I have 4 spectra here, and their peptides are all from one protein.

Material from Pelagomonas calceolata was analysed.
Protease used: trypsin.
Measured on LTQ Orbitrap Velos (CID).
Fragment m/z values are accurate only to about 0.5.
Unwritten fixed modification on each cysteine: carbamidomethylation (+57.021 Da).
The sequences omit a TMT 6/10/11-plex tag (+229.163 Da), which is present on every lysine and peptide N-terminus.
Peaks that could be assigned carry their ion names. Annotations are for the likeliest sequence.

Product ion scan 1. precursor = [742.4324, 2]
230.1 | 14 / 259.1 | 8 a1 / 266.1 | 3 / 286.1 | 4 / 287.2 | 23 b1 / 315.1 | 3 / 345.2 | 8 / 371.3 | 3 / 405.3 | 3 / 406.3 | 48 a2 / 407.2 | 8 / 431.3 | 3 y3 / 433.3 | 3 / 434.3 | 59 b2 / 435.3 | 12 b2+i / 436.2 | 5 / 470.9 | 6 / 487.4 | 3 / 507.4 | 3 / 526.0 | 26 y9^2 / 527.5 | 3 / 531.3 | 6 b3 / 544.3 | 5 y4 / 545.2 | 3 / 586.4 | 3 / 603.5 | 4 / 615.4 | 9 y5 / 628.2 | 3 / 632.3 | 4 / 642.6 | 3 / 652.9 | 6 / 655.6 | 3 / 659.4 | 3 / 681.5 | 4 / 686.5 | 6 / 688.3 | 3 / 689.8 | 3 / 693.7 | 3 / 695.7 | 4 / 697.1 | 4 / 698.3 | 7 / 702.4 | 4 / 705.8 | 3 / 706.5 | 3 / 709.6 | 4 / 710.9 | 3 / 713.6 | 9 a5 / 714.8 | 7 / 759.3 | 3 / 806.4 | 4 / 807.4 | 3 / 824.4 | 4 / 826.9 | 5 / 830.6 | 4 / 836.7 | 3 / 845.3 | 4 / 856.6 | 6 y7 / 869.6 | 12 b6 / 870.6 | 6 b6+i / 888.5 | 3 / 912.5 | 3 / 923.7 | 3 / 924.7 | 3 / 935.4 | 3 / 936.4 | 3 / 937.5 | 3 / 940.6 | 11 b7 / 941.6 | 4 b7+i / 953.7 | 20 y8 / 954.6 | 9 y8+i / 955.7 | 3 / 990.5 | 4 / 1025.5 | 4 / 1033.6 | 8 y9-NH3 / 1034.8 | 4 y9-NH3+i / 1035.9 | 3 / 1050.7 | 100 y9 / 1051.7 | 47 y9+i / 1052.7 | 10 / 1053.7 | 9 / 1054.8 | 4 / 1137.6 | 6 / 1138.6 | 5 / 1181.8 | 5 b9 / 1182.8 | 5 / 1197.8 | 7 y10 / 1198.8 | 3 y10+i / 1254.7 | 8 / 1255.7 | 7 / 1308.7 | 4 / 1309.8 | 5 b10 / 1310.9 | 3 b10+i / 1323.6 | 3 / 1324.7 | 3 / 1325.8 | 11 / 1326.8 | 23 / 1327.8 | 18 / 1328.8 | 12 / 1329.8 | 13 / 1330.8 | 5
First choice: GFPPLQALQQR (confident)

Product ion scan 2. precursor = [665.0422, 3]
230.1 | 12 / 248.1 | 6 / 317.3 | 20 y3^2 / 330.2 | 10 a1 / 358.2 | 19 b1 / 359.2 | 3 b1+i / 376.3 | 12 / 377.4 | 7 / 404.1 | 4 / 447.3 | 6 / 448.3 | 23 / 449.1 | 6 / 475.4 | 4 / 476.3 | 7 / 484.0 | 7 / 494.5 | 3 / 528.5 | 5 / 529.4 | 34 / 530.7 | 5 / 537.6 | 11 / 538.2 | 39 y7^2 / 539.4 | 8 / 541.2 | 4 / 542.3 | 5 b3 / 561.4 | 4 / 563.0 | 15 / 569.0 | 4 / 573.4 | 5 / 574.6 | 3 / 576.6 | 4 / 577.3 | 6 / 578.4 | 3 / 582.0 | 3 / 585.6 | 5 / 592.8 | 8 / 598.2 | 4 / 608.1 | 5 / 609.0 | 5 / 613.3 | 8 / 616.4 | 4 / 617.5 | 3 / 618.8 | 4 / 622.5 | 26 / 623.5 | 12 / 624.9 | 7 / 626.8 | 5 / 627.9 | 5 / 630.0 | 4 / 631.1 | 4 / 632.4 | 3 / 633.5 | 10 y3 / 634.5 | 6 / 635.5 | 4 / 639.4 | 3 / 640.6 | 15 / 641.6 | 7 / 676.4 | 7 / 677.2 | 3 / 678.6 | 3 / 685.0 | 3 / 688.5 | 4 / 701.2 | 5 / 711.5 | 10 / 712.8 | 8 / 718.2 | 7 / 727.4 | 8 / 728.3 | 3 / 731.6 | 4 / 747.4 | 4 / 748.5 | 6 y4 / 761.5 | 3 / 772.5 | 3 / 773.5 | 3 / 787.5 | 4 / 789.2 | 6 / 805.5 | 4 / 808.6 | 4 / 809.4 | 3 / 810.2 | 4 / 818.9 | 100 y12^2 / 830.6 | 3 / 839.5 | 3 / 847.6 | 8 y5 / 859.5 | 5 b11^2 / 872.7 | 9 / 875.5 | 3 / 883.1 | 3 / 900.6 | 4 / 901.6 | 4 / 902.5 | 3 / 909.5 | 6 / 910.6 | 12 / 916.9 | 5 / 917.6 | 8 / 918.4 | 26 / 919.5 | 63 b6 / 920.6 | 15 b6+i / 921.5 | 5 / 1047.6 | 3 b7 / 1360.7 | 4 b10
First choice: QPSVYDQVVDKTR (confident)

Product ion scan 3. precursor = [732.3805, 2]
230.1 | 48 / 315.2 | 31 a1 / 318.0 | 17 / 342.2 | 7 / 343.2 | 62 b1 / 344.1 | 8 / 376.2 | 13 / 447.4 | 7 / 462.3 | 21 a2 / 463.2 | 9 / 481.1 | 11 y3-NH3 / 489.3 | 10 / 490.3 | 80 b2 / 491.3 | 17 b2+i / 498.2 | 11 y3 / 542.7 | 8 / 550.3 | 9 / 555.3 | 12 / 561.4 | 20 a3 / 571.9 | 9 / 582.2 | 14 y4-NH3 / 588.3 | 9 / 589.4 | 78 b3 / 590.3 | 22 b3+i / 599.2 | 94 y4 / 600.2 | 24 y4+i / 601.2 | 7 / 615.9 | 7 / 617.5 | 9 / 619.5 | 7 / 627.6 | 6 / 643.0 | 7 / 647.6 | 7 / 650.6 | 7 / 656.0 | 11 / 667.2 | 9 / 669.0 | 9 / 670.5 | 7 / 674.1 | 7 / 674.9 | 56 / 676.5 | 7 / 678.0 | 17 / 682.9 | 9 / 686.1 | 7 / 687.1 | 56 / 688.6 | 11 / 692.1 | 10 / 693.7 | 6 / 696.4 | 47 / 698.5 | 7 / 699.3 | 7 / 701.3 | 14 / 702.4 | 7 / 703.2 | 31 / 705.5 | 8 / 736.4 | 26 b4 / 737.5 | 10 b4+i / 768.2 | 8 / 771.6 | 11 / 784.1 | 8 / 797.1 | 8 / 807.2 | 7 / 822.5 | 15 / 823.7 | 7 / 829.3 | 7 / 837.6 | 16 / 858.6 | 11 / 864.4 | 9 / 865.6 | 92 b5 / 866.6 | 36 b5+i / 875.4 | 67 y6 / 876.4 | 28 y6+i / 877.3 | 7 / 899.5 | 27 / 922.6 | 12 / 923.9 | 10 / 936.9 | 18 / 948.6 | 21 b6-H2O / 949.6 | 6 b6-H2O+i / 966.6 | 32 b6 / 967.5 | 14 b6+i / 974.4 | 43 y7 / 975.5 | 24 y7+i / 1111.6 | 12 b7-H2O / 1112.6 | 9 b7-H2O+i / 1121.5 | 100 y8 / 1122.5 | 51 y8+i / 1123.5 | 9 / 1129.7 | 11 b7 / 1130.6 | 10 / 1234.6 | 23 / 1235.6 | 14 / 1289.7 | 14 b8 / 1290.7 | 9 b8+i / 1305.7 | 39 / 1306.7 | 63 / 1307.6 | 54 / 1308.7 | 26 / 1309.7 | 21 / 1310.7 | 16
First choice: LFVFETYCR (confident)

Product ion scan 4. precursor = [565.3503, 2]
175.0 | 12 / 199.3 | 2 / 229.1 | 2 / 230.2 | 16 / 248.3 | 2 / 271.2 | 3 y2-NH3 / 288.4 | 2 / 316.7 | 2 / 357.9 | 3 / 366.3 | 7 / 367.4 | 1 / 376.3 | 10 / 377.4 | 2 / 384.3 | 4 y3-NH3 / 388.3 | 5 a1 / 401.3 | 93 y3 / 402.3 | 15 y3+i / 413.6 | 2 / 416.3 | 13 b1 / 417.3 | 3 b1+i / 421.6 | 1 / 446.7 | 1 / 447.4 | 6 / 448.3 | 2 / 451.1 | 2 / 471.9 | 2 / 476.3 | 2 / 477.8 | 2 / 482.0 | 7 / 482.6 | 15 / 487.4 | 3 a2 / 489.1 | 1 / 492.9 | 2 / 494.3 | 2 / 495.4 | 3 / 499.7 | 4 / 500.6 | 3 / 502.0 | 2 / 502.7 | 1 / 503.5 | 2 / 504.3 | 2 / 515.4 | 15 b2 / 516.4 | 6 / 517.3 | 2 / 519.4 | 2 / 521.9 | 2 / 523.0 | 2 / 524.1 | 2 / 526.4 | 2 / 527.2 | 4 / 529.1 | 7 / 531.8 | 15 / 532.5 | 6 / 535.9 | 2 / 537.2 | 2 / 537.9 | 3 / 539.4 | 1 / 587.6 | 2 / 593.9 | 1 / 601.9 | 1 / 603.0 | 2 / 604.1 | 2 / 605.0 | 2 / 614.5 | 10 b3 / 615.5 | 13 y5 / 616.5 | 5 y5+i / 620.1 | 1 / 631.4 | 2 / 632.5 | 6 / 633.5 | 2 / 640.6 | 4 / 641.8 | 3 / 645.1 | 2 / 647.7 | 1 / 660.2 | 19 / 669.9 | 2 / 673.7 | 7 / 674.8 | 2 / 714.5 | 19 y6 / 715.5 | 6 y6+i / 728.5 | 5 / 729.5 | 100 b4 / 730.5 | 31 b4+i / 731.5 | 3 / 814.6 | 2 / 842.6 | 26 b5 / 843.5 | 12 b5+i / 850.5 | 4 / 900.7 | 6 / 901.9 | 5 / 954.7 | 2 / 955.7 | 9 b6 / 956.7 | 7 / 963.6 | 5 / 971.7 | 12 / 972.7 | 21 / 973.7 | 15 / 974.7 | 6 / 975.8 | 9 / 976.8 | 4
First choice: WVVDLIR (confident)

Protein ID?
Eukaryotic translation initiation factor 3 subunit E (PECAL_2P20220, A0A8J2X072).

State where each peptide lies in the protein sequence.
GFPPLQALQQR (222-232), LFVFETYCR (355-363), WVVDLIR (387-393), QPSVYDQVVDKTR (414-426).

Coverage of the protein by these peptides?
40/447 residues (9%).